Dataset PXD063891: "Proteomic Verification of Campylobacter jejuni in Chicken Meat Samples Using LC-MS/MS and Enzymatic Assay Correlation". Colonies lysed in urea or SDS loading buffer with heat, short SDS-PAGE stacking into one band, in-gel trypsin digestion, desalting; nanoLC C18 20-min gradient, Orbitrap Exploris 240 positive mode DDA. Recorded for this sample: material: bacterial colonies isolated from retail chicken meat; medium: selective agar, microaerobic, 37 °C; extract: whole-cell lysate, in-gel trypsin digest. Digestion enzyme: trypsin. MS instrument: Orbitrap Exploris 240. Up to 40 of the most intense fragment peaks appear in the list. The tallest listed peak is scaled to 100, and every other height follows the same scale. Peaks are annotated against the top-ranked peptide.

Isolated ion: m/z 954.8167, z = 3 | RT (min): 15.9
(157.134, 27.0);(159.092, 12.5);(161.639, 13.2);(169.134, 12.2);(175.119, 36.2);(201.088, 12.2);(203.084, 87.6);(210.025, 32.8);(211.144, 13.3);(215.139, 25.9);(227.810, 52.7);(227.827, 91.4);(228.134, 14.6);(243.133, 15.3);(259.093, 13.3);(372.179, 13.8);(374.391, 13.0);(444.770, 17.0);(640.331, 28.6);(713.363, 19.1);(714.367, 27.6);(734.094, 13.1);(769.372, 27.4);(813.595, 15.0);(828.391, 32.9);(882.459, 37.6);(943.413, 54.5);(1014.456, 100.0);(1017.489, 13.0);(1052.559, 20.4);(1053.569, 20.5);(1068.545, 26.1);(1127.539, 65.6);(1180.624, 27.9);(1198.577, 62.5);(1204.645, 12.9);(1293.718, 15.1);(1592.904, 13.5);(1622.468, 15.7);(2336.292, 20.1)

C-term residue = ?
Arginine, R.

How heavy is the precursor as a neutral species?
2861.428 Da; that is (m/z − 1.00728) times 3.

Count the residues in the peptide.
26 residues long.

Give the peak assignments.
[(175.12, "y1"), (713.36, "y5"), (828.39, "y6"), (943.41, "y7"), (1014.46, "y8"), (1127.54, "y9"), (1198.58, "y10"), (640.33, "b7"), (769.37, "b8"), (882.46, "b9"), (1052.56, "b11"), (1180.62, "b12"), (1293.72, "b13"), (211.14, "int PL"), (215.14, "int LE-CO"), (228.13, "int VQ"), (243.13, "int LE"), (259.09, "int EE"), (372.18, "int LEE"), (1053.57, "b11 isotope")]

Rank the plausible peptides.
SGGDPLLELAVQLEEIALADDYFVER - 0.99

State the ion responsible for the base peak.
What appears at m/z 1014.456 is y8, namely the last 8 residues (ADDYFVER), charge 1+.